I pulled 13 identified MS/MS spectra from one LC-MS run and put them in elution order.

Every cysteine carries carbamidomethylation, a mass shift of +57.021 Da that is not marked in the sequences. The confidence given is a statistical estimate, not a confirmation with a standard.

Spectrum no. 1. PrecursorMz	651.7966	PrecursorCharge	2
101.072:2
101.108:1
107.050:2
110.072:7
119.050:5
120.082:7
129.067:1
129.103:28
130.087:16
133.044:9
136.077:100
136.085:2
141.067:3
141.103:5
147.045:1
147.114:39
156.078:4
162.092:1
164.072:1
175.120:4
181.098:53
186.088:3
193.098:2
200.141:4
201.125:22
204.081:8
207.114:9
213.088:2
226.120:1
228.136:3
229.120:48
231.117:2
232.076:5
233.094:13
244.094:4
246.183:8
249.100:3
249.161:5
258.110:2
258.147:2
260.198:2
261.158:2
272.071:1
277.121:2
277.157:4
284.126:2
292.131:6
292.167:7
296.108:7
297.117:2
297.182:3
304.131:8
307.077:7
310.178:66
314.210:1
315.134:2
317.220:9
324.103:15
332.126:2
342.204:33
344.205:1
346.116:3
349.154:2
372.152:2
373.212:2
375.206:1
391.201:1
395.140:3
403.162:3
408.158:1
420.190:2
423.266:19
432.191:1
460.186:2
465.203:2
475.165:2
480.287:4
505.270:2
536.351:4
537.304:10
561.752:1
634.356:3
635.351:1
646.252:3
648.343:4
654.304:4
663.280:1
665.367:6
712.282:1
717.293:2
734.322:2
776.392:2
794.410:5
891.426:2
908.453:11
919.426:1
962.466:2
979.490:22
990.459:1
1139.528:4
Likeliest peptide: YCANEQGYAVK - high
Theoretical neutral mass: 1301.5710 Da
Matched intensity: 43%
Observed mass: 1301.579 Da
Order not fixed by the main ion series: none
Explained peaks:
mz,ion
101.072,imm Q
101.108,imm K
129.103,y_1-H2O
130.087,y_1-NH3
133.044,imm C(cam)
136.077,imm Y
147.114,y_1
246.183,y_2
292.131,int GYA
296.108,a_2
315.134,int ANE
317.220,y_3
324.103,b_2
349.154,int QGY
372.152,int NEQ
391.201,int GYAV
395.140,b_3
420.190,int QGYA
475.165,int CANE
480.287,y_4
537.304,y_5
561.752,y_10-NH3 2+
648.343,y_6-NH3
665.367,y_6
776.392,y_7-H2O
794.410,y_7
891.426,y_8-NH3
908.453,y_8
962.466,y_9-NH3
979.490,y_9
1139.528,y_10

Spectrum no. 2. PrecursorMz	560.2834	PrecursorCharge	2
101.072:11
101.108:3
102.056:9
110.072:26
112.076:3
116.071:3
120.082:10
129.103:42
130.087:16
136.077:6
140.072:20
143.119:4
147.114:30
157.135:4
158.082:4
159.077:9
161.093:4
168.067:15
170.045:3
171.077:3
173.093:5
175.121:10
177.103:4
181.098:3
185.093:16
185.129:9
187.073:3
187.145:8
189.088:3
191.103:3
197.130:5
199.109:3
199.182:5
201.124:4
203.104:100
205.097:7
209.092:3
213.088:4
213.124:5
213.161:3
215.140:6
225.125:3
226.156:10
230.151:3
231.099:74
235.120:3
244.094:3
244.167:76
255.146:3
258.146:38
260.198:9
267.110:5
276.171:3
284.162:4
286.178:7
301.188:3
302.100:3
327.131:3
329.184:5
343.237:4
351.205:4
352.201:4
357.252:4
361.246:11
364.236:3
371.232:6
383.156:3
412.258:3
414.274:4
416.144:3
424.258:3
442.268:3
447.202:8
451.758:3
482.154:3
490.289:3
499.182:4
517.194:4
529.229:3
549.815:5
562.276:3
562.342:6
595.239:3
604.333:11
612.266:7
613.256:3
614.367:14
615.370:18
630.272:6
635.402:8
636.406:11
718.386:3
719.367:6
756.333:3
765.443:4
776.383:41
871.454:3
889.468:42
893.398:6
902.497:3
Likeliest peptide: TELGDNETIK - high
Theoretical neutral mass: 1118.5455 Da
Matched intensity: 44%
Observed mass: 1118.552 Da
Order not fixed by the main ion series: T1-E2
Explained peaks:
mz,ion
101.108,imm K
102.056,imm E
129.103,y_1-H2O
130.087,y_1-NH3
147.114,y_1
203.104,a_2
213.088,b_2-H2O
231.099,b_2
260.198,y_2
343.237,y_3-H2O
361.246,y_3
416.144,int GDNE
490.289,y_4
604.333,y_5
612.266,b_6-H2O
630.272,b_6
719.367,y_6
776.383,y_7
871.454,y_8-H2O
889.468,y_8

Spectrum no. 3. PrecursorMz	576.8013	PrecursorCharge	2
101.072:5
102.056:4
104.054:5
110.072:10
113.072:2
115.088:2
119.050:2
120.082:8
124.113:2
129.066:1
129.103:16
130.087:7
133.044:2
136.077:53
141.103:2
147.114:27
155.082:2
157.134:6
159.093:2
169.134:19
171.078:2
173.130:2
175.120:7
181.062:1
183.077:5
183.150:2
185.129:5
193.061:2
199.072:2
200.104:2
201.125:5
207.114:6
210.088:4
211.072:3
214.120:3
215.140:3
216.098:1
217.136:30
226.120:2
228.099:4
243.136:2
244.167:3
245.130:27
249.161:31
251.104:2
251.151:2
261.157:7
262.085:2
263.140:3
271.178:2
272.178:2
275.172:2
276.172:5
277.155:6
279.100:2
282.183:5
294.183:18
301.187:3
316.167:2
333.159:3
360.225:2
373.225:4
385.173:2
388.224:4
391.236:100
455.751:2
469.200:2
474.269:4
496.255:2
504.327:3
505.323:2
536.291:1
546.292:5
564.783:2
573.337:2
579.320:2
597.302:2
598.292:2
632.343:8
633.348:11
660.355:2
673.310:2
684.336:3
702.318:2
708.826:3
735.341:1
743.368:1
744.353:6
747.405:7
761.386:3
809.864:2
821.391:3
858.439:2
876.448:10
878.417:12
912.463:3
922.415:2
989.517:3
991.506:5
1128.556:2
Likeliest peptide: YLESSVNVNK - high
Theoretical neutral mass: 1151.5823 Da
Matched intensity: 29%
Observed mass: 1151.588 Da
Order not fixed by the main ion series: none
Explained peaks:
mz,ion
102.056,imm E
129.103,y_1-H2O
130.087,y_1-NH3
136.077,imm Y
147.114,y_1
249.161,a_2
261.157,y_2
277.155,b_2
360.225,y_3
474.269,y_4
573.337,y_5
747.405,y_7
858.439,y_8-H2O
876.448,y_8
989.517,y_9

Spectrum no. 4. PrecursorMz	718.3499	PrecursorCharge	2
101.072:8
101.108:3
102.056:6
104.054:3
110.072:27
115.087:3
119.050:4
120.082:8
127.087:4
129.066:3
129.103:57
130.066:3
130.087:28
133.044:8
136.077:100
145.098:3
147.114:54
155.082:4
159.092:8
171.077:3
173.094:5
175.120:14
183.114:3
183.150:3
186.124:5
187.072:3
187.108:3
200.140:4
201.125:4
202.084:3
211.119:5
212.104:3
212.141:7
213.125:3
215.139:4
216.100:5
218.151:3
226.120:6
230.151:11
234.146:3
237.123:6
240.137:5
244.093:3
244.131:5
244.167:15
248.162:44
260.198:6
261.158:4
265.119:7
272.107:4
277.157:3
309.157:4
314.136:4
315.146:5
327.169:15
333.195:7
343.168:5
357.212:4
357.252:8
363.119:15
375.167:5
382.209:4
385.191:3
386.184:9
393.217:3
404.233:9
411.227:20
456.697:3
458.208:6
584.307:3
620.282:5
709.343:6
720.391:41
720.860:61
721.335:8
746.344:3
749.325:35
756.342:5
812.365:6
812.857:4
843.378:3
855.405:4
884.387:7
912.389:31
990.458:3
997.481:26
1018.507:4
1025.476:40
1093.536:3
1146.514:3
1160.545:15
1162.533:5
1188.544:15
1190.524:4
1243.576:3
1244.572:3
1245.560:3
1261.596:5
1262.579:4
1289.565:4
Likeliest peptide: ARDYNEYLYTK - high
Theoretical neutral mass: 1434.6779 Da
Matched intensity: 53%
Observed mass: 1434.685 Da
Order not fixed by the main ion series: A1-D3, Y4-N5
Explained peaks:
mz,ion
101.108,imm K
102.056,imm E
129.103,y_1-H2O
130.087,y_1-NH3
136.077,imm Y
147.114,y_1
211.119,b_2-NH3
216.100,int NE-CO
230.151,y_2-H2O
237.123,int YT-CO
244.093,int NE
248.162,y_2
265.119,int YT
277.157,int YL
375.167,b_6 2+
393.217,y_3-H2O
411.227,y_3
456.697,b_7 2+
620.282,b_5
709.343,precursor-H2O 2+
721.335,a_6
749.325,b_6
912.389,b_7
997.481,a_8
1025.476,b_8
1093.536,y_8
1160.545,a_9
1188.544,b_9

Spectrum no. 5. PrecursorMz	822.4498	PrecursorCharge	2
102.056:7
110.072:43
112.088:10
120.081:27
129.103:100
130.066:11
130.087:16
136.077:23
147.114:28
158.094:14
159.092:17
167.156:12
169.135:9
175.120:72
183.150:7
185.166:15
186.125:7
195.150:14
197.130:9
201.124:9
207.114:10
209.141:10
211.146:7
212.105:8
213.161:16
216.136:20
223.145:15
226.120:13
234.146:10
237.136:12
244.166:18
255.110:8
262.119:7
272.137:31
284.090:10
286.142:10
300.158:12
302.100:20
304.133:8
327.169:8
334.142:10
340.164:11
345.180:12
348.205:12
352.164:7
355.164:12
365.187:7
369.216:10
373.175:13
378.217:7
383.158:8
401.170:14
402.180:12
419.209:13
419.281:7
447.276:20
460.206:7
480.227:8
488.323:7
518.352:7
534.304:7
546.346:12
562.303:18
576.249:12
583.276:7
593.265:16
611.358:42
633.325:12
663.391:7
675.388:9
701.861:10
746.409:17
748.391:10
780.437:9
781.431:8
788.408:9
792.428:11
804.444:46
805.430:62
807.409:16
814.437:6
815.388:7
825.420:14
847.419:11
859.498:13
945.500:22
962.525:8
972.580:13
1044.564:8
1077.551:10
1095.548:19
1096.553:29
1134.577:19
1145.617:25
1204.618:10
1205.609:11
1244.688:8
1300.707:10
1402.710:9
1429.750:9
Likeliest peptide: SKENNVIILTSNSPK - fairly high
Theoretical neutral mass: 1642.8890 Da
Matched intensity: 18%
Observed mass: 1642.885 Da
Order not fixed by the main ion series: S1-K2, N4-V6, T10-S13
Explained peaks:
mz,ion
102.056,imm E
129.103,y_1-H2O
130.087,y_1-NH3
147.114,y_1
216.136,b_2
244.166,y_2
327.169,b_3-H2O
345.180,b_3
633.325,y_6
746.409,y_7
859.498,y_8
972.580,y_9

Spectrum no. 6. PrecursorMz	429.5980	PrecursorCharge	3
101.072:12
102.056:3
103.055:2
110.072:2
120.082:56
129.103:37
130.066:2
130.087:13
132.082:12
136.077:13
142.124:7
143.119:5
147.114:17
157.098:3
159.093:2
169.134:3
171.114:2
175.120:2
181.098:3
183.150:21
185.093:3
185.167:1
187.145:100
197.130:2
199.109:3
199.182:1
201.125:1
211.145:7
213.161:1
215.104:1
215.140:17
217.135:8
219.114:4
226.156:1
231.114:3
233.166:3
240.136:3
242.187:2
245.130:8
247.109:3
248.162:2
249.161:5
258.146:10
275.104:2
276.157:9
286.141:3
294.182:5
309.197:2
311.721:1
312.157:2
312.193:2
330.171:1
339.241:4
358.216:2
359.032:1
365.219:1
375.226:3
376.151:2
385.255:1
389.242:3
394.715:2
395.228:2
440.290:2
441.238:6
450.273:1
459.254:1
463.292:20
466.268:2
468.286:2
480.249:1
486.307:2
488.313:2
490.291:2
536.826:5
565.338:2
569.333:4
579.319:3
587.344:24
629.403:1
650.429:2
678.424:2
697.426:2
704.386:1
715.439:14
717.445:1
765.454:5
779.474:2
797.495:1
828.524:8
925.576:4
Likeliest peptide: TIFPIKPTIEK - high
Theoretical neutral mass: 1285.7646 Da
Matched intensity: 76%
Observed mass: 1285.772 Da
Order not fixed by the main ion series: T1-I2
Explained peaks:
mz,ion
102.056,imm E
120.082,imm F
129.103,y_1-H2O
130.066,y_2-NH3 2+
130.087,y_1-NH3
147.114,y_1
171.114,int PT-CO
181.098,int PT-H2O
183.150,int PI-CO
187.145,a_2
197.130,b_2-H2O
199.109,int PT
211.145,int PI
215.140,b_2
217.135,int FP-CO
226.156,int KP
242.187,int IK
245.130,int FP
258.146,y_2-H2O
276.157,y_2
294.182,int PTI-H2O
309.197,y_8 3+
312.193,int PTI
339.241,int PIK
358.216,int IFP
389.242,y_3
440.290,int IKPT
441.238,int PTIE
463.292,y_8 2+
486.307,int FPIK
490.291,y_4
536.826,y_9 2+
569.333,y_5-H2O
587.344,y_5
650.429,int PIKPTI
697.426,y_6-H2O
715.439,y_6
797.495,b_7
828.524,y_7
925.576,y_8

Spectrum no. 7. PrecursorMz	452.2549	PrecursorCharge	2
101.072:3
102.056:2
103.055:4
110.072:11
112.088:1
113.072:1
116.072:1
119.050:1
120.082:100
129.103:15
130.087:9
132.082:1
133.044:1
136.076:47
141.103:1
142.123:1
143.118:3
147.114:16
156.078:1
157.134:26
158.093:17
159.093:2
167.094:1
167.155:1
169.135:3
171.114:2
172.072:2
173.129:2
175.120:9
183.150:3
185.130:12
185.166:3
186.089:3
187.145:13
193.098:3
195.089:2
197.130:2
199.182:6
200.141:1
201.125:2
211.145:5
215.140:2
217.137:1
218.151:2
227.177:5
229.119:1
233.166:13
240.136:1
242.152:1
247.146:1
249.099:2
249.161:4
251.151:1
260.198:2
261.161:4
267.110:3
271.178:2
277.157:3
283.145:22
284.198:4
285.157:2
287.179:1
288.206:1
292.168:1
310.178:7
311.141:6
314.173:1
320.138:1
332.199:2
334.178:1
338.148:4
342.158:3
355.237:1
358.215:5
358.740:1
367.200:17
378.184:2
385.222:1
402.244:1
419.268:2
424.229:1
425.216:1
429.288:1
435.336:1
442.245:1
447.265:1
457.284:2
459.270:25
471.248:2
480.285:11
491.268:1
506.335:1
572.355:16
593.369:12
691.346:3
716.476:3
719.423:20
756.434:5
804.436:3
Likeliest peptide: FYIIGYK - high
Theoretical neutral mass: 902.4902 Da
Matched intensity: 51%
Observed mass: 902.495 Da
Order not fixed by the main ion series: none
Explained peaks:
mz,ion
120.082,imm F
129.103,y_1-H2O
130.087,y_1-NH3
136.076,imm Y
143.118,int IG-CO
147.114,y_1
171.114,int IG
199.182,int II-CO
227.177,int II
249.161,int YI-CO
277.157,int YI
283.145,a_2
284.198,int IIG
292.168,y_2-H2O
310.178,y_2
311.141,b_2
334.178,int IGY
367.200,y_3
424.229,b_3
447.265,int YIIG
480.285,y_4
593.369,y_5
756.434,y_6
Looks chimeric with: ALFIGNLR [z=2] - y_1 175.120, b_2 185.130, y_2 288.206, b_3 332.199, y_4 459.270, y_5 572.355, y_6 719.423

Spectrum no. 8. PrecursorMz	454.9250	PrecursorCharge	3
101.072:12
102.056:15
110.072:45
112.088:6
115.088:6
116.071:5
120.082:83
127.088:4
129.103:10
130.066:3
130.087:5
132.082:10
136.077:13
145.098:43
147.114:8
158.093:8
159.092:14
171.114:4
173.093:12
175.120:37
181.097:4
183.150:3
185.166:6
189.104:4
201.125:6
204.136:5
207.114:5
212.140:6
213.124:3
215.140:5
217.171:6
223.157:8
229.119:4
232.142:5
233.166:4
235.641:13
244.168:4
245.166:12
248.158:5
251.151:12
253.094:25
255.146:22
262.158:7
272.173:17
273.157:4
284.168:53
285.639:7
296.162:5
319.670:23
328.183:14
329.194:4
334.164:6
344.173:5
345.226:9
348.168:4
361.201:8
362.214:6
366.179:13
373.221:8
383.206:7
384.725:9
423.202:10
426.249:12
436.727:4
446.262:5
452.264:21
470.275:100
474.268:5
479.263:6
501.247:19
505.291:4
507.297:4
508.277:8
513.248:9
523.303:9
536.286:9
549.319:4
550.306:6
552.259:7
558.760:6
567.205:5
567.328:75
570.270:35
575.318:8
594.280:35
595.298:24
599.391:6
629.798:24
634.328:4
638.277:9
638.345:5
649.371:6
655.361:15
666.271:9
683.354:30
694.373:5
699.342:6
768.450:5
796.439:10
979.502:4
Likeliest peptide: FGIHDLLPPTPR - high
Theoretical neutral mass: 1361.7456 Da
Matched intensity: 55%
Observed mass: 1361.753 Da
Order not fixed by the main ion series: F1-D5
Explained peaks:
mz,ion
110.072,imm H
112.088,imm R-NH3
120.082,imm F
158.093,y_1-NH3
171.114,int GI
175.120,y_1
201.125,int DL-CO
223.157,int IH-CO
229.119,int DL
235.641,y_4 2+
251.151,int IH
253.094,int HD
255.146,y_2-NH3
272.173,y_2
284.168,y_5 2+
285.639,b_5 2+
296.162,int PPT
366.179,int IHD
373.221,y_3
423.202,int GIHD
452.264,y_4-H2O
470.275,y_4
479.263,int IHDL
549.319,y_5-H2O
550.306,y_5-NH3
552.259,b_5-H2O
567.328,y_5
570.270,b_5
655.361,a_6
683.354,b_6
768.450,a_7
796.439,b_7

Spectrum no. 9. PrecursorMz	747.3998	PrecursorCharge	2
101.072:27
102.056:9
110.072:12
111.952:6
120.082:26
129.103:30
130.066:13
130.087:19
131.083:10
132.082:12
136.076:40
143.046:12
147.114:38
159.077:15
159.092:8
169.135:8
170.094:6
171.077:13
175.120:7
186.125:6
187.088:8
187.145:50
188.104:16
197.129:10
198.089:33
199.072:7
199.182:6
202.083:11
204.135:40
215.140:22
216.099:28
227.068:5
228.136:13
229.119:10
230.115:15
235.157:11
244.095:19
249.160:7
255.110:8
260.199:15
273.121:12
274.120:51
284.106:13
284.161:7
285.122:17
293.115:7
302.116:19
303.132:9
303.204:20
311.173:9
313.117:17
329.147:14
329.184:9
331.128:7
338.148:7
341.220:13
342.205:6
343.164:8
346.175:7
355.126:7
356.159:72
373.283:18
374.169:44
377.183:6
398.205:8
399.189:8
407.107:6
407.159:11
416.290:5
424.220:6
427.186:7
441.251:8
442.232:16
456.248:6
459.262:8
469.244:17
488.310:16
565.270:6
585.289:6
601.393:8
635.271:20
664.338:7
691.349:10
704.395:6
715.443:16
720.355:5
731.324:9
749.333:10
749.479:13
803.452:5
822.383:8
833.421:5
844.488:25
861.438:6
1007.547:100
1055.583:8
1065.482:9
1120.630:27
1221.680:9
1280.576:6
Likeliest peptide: ASNTIYENLDLIK - high
Theoretical neutral mass: 1492.7773 Da
Matched intensity: 42%
Observed mass: 1492.785 Da
Order not fixed by the main ion series: A1-S2
Explained peaks:
mz,ion
102.056,imm E
129.103,y_1-H2O
130.087,y_1-NH3
131.083,a_2
136.076,imm Y
147.114,y_1
159.077,b_2
255.110,b_3-H2O
260.199,y_2
273.121,b_3
285.122,int SNT-H2O
303.132,int SNT
311.173,int NTI-H2O
329.184,int NTI
342.205,int LDL
343.164,int NLD
346.175,a_4
356.159,b_4-H2O
373.283,y_3
374.169,b_4
407.159,int YEN
456.248,int NLDL
469.244,b_5-H2O
488.310,y_4
601.393,y_5
715.443,y_6
844.488,y_7
1007.547,y_8
1120.630,y_9
1221.680,y_10
Looks chimeric with: DWQDQMCDIVGK [z=2] - y_2 204.135, b_2 302.116, y_3 303.204, y_4 416.290, y_6 691.349, y_9 1065.482

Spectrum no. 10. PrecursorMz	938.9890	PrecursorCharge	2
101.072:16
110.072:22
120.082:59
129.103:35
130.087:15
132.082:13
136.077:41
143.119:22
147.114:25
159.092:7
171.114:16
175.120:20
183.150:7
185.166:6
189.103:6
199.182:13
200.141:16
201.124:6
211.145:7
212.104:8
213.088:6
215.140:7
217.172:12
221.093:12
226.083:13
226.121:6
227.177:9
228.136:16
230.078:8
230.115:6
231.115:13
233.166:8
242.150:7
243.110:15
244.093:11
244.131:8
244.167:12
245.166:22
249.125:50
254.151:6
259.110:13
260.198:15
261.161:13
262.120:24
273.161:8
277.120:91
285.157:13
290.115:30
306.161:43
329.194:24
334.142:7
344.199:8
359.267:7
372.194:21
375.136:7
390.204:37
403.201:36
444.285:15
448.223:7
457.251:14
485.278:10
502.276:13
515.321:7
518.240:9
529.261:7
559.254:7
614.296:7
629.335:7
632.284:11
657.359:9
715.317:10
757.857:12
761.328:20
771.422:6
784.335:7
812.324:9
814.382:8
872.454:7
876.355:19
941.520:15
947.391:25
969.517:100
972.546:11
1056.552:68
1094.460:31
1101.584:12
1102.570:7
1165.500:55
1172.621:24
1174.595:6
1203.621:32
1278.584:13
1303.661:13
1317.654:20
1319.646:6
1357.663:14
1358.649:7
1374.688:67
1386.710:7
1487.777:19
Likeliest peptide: EFLLGNFSPTNSIQGPR - high
Theoretical neutral mass: 1875.9479 Da
Matched intensity: 39%
Observed mass: 1875.963 Da
Order not fixed by the main ion series: E1-F2, N11-I13, G15-P16
Explained peaks:
mz,ion
101.072,imm Q
120.082,imm F
175.120,y_1
249.125,a_2
259.110,b_2-H2O
277.120,b_2
285.157,int LGN
329.194,y_3
372.194,b_3-H2O
390.204,b_3
457.251,y_4
485.278,b_4-H2O
771.422,y_7
872.454,y_8
969.517,y_9
1056.552,y_10
1203.621,y_11
1317.654,y_12
1357.663,y_13-NH3
1374.688,y_13
1487.777,y_14
Looks chimeric with: YGLNQMAEEQENLVLK [z=2] - y_1 147.114, b_2 221.093, y_2 260.198, y_3 359.267, b_4 448.223, y_8 972.546, y_9 1101.584, y_10 1172.621, y_11 1303.661

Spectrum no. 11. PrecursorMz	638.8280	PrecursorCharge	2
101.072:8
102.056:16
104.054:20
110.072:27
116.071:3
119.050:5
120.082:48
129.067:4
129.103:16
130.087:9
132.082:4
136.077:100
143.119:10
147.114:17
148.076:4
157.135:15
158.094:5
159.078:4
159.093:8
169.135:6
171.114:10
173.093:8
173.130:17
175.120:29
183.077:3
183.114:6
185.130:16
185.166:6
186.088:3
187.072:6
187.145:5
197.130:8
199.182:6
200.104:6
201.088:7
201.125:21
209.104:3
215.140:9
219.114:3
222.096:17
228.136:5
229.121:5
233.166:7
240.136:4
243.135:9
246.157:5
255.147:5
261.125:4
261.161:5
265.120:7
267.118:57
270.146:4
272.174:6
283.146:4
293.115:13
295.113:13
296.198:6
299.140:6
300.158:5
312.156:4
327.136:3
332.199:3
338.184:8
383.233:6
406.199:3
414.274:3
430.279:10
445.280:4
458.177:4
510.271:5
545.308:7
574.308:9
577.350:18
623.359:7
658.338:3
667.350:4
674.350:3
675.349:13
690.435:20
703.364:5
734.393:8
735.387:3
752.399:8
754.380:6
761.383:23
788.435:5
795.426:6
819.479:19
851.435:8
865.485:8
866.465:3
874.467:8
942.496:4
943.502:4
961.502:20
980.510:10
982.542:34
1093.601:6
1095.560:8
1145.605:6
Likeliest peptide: MYYELFAIAR - high
Theoretical neutral mass: 1275.6322 Da
Matched intensity: 40%
Observed mass: 1275.641 Da
Order not fixed by the main ion series: A7-I8
Explained peaks:
mz,ion
102.056,imm E
104.054,imm M
120.082,imm F
136.077,imm Y
158.094,y_1-NH3
175.120,y_1
246.157,y_2
267.118,a_2
295.113,b_2
332.199,int LFA
406.199,int YEL
430.279,y_4
445.280,int LFAI
458.177,b_3
577.350,y_5
690.435,y_6
819.479,y_7
982.542,y_8
1145.605,y_9

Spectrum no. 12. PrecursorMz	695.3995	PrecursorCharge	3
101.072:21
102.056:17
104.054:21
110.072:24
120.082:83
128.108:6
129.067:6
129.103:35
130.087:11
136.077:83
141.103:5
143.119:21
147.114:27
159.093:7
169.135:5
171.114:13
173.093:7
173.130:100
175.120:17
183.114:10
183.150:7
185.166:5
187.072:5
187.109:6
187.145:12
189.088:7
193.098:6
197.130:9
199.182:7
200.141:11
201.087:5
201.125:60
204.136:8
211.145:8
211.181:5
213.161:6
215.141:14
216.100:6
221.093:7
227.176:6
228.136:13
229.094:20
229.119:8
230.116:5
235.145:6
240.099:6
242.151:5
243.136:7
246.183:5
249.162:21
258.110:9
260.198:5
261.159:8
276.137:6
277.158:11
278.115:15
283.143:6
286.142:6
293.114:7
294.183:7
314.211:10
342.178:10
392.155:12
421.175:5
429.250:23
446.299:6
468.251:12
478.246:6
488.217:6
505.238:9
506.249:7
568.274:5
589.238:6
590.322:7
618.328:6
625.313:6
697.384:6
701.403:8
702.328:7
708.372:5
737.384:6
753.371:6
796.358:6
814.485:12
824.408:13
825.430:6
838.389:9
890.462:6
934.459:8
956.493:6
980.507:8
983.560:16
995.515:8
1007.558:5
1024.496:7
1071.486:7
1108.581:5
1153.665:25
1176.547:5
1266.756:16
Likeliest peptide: SILYNNIIGITEGHLSIVK - fairly high
Theoretical neutral mass: 2083.1677 Da
Matched intensity: 38%
Observed mass: 2083.177 Da
Order not fixed by the main ion series: S1-I2, Y4-I7, G9-I10, T11-L15, S16-I17
Explained peaks:
mz,ion
102.056,imm E
110.072,imm H
129.103,y_1-H2O
130.087,y_1-NH3
136.077,imm Y
147.114,y_1
173.130,a_2
183.114,b_2-H2O
201.125,b_2
215.141,y_4-NH3 2+
246.183,y_2
314.211,b_3
342.178,int NNI
446.299,y_4
983.560,y_9
1153.665,y_11
1266.756,y_12

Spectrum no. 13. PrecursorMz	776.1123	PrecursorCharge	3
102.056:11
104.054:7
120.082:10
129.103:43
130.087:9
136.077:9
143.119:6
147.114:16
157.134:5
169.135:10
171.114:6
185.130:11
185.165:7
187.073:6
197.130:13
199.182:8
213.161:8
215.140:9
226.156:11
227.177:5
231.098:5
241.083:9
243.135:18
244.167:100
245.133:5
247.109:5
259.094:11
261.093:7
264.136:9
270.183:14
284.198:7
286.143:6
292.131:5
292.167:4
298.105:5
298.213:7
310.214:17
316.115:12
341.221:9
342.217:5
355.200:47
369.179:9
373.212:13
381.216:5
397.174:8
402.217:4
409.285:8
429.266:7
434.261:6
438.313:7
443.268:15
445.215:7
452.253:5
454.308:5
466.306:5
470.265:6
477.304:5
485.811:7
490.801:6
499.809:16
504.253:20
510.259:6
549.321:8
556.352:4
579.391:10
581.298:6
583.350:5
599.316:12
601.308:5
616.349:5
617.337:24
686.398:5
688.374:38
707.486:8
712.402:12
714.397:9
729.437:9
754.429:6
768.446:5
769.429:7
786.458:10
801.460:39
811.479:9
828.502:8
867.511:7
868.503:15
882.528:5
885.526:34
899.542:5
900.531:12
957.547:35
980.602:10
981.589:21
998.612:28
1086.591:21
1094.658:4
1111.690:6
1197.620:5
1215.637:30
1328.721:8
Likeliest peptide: QYKPVLVGLIEEGVLALMEPK - high
Theoretical neutral mass: 2325.3018 Da
Matched intensity: 85%
Observed mass: 2325.315 Da
Order not fixed by the main ion series: Q1-Y2, K3-V5
Explained peaks:
mz,ion
102.056,imm E
104.054,imm M
129.103,y_1-H2O
130.087,y_1-NH3
136.077,imm Y
143.119,int GL-CO
147.114,y_1
157.134,int LA-CO
169.135,int PV-CO
171.114,int GL
185.130,int LA
185.165,int VL-CO
187.073,int EG
197.130,int PV
199.182,int LI-CO
213.161,int VL
215.140,int IE-CO
226.156,y_2-H2O
227.177,int LI
231.098,int EE-CO
241.083,int EE-H2O
243.135,int IE
244.167,y_2
245.133,int LM
259.094,int EE
261.093,int ME
264.136,a_2
270.183,int LVG
284.198,int GLI
286.143,int EGV
292.131,b_2
292.167,int YK
298.105,int EEG-H2O
298.213,int LAL
310.214,int PVL
316.115,int EEG
341.221,int GVLA
355.200,y_3-H2O
373.212,y_3
402.217,b_3-H2O
409.285,int PVLV
434.261,b_8-H2O 2+
438.313,int KPVL
443.268,b_8 2+
445.215,int ALME
466.306,int PVLVG
490.801,b_9-H2O 2+
499.809,b_9 2+
504.253,y_4
556.352,b_10 2+
579.391,int PVLVGL
616.349,b_5
617.337,y_5
688.374,y_6
712.402,b_6-NH3
729.437,b_6
754.429,b_14-H2O 2+
801.460,y_7
811.479,b_7-NH3
828.502,b_7
867.511,b_8-H2O
868.503,b_8-NH3
885.526,b_8
900.531,y_8
957.547,y_9
980.602,b_9-H2O
981.589,b_9-NH3
998.612,b_9
1086.591,y_10
1094.658,b_10-NH3
1111.690,b_10
1197.620,y_11-H2O
1215.637,y_11
1328.721,y_12

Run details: Source species: Candida albicans. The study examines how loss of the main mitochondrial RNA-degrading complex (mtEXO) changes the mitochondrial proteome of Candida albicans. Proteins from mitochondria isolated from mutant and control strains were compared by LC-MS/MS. The sample: material: isolated mitochondria; extract: FASP trypsin digest. Digestion of the proteins employed trypsin. Which instrument and fragmentation? LTQ Orbitrap Elite and HCD.